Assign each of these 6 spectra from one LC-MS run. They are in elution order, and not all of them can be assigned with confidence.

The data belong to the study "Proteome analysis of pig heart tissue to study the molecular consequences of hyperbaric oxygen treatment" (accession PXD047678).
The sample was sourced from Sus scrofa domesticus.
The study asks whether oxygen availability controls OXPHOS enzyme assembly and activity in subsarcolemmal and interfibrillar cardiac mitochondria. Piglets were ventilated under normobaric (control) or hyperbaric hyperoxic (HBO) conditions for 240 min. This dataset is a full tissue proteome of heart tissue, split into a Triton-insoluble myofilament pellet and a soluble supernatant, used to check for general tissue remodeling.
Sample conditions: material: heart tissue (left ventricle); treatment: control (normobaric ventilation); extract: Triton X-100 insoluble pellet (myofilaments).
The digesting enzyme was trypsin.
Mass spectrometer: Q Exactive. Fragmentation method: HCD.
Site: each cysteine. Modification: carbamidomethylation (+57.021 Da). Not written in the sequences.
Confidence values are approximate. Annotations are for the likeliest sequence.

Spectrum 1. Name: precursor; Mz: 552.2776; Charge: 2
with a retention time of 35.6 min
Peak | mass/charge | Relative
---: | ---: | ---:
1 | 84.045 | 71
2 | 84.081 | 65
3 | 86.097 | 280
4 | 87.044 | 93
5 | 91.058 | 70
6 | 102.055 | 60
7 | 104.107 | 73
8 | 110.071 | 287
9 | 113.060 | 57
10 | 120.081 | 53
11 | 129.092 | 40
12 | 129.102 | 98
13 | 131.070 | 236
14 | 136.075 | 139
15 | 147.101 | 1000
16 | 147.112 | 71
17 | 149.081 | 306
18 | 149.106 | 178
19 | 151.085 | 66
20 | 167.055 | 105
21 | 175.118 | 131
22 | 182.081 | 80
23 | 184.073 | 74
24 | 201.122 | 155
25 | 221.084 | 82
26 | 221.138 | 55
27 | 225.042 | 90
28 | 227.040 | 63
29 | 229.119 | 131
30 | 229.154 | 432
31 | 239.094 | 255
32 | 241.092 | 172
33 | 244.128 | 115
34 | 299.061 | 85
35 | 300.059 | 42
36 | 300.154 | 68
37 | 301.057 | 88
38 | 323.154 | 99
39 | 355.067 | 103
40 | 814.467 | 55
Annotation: y2 +PL (229.154), imm E-H2O (84.045), imm L/I (86.097), imm E (102.055), imm H (110.071)
Peptide matches:
- GHHEAELTPL [outside chance]

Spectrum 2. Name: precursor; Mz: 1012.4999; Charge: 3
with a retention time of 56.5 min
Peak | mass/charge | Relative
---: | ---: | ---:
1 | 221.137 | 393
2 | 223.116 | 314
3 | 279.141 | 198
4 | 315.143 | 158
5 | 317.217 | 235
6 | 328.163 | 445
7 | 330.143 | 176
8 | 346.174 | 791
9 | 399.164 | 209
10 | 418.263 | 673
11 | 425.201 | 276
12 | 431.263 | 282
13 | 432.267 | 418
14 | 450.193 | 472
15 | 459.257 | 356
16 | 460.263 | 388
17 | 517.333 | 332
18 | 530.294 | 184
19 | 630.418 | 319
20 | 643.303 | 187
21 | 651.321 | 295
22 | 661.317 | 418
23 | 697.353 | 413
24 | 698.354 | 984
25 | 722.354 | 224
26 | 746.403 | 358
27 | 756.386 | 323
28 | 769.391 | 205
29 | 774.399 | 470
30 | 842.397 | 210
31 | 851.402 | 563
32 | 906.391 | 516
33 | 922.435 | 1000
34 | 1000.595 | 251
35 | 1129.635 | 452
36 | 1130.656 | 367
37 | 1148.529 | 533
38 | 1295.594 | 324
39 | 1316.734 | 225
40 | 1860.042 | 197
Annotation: y3 +GIK (317.217), y4 +T (418.263), y5 +V (517.333), y6 +L (630.418), y9 +QEI (1000.595), y10 +E (1129.635), b3-H2O (330.143), b6-H2O (651.321), b7-H2O (722.354), b8-H2O (851.402), b9-H2O (922.435), b11-H2O (1148.529), b12-H2O (1295.594)
Peptide matches:
- Q(+0.98)FAAIHAEAPEFMEM(+15.99)SVEQEILVTGIK [outside chance]
- Q(+0.98)FAAIHAEAPEFM(+15.99)EMSVEQEILVTGIK [outside chance]
- QFAAIHAEAPEFM(+15.99)EMSVEQEILVTGIK at M+1 [outside chance]

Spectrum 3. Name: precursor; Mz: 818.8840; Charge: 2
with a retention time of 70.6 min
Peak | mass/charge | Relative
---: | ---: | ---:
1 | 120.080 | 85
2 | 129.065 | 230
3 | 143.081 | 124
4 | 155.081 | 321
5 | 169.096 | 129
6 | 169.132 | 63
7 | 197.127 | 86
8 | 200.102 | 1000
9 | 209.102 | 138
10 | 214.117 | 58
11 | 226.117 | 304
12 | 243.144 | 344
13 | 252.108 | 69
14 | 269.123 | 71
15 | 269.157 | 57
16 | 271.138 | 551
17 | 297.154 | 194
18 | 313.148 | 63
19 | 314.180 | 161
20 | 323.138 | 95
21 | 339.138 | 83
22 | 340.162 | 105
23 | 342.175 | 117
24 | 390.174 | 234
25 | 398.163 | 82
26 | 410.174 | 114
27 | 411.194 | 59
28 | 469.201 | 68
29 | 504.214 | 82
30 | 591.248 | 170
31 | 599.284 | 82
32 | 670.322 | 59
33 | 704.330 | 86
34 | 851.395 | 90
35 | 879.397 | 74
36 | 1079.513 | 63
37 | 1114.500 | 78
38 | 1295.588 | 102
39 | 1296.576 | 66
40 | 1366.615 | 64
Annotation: y3 +HAY (390.174), y4 +N (504.214), y5 +S (591.248), y6 +I (704.330), y7 +F (851.395), y9 +S(+27.99)L (1079.513), y11 +SE (1295.588), y12 +A (1366.615), b2 +AG (129.065), b3 +A (200.102), b4 +A (271.138), b5 +A (342.175), b6-H2O (411.194), a4 (243.144), a5 (314.180), internal-AA (143.081), internal-HA (209.102), internal-AAA (214.117), internal-NH (252.108), internal-SNH (339.138), internal-SNHA (410.174), imm F (120.080)
Peptide matches:
- AGAAASES(+27.99)LFISNHAY [probable]
Elemental formula: C72H105N19O25
Intensity explained: 67%
Backbone bonds with an ion: 10 of 15
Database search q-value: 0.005
Taxon: Sus scrofa
Order not fixed by the main ion series: A1-G2, S6-E7, S8-L9, H14-Y16

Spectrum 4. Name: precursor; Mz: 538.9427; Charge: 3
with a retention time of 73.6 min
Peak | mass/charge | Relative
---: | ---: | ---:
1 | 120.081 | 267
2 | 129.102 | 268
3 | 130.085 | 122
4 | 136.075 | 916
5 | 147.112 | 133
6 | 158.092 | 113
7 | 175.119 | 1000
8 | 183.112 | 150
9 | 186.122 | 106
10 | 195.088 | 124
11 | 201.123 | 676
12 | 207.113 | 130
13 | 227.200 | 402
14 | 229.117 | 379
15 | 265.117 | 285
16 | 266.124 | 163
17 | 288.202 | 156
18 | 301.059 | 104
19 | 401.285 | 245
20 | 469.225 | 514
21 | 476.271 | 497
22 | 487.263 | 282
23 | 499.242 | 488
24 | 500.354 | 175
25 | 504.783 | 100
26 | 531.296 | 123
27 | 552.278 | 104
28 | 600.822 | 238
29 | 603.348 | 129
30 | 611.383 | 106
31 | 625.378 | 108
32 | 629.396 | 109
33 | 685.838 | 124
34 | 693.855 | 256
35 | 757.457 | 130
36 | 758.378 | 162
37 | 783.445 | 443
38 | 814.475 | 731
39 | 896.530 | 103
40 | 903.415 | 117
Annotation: y1 +R (175.119), y2 +I (288.202), y3 +L (401.285), y4 +V (500.354), y5 +E (629.396), y6 +Q (757.457), y7 +G (814.475), y8++ +H (476.271), y9++ +G (504.783), y13++ (693.855), y14++ +E (758.378), b2 +VE (229.117), y1-NH3 (158.092), y5-H2O (611.383), y10-H2O++ (531.296), a2 (201.123), internal-GH (195.088), internal-AGH (266.124)
Peptide matches:
- VEADVAGHGQEVLIR, carrying a sodium ion in place of a proton (+21.982 Da) at an undetermined site [probable]

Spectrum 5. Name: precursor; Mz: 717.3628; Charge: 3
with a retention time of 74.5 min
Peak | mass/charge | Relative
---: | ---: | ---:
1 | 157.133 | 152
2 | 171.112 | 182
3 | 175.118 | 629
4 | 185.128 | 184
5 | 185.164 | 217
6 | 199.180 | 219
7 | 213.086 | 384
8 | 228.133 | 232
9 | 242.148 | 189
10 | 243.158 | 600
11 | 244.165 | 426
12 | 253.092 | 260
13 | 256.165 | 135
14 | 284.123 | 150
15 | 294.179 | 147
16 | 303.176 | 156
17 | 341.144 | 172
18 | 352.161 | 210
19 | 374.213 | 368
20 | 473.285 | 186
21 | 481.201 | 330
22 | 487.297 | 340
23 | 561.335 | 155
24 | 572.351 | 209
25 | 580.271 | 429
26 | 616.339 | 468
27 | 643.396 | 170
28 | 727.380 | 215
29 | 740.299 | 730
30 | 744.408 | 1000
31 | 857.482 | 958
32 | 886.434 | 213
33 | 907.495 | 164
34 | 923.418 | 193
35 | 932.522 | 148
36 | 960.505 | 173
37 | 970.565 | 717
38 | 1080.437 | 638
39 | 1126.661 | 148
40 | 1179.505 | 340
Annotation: y1 +R (175.118), y2 +Q (303.176), y3 +A (374.213), y4 +L (487.297), y5 +E (616.339), y7 +IQ (857.482), y8 +I (970.565), y10 +GV (1126.661), b2 +DH (253.092), b3 +V (352.161), b4 +E (481.201), b5 +V (580.271), b6 +C (740.299), b10 (1080.437), b11 +V (1179.505), internal-LA-CO (157.133), internal-LA (185.128), internal-PD (213.086), internal-AGV (228.133), internal-IQ (242.148), internal-PDA (284.123), internal-PDAG (341.144)
Peptide matches:
- DHVEVCPDAGVIIQELAQR at M+1 [secure]
Elemental formula: C91H149N27O31S
Intensity explained: 63%
Backbone bonds with an ion: 14 of 18
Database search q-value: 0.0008
Order not fixed by the main ion series: D1-H2, P7-A9, I13-Q14

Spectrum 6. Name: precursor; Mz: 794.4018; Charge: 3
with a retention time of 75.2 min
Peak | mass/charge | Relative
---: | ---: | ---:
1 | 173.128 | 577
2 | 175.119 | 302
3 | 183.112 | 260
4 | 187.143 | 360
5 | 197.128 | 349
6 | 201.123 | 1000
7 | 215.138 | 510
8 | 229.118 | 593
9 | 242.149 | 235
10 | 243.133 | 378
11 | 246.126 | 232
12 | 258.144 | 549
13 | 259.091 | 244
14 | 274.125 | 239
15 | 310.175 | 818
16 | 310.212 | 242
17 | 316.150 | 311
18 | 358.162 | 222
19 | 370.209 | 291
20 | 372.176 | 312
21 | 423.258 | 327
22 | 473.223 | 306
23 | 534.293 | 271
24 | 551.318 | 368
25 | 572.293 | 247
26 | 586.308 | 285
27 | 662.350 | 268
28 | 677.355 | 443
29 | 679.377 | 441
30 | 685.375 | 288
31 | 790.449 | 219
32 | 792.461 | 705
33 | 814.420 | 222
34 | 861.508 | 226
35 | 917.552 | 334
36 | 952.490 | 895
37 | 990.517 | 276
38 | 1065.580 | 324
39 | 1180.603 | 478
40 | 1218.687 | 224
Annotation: y2 +YK (310.175), y3 +L (423.258), y4 +Q (551.318), y5 +Q (679.377), y6 +L (792.461), y7 +C (952.490), y8 +L (1065.580), y9 +D (1180.603), b2 +IT (215.138), b5 +LEE (586.308), b6 +V (685.375), b7 +E (814.420), y4-NH3 (534.293), y5-NH3 (662.350), b2-H2O (197.128), b3-H2O (310.212), a2 (187.143), internal-SL-CO (173.128), internal-SL-H2O (183.112), internal-SL (201.123), internal-EV (229.118), internal-LQ (242.149), internal-LE (243.133), internal-EE (259.091), internal-SLD (316.150), internal-EEV (358.162), internal-LQQ (370.209), internal-LEE (372.176), internal-TLEE (473.223)
Peptide matches:
- ITLEEVEGESLDLCLQQLYK at M+1 [secure]
Elemental formula: C104H170N24O37S
Intensity explained: 78%
Backbone bonds with an ion: 12 of 19
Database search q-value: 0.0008
Taxon: Sus scrofa
Order not fixed by the main ion series: I1-T2, L3-E5, G8-L11, Y19-K20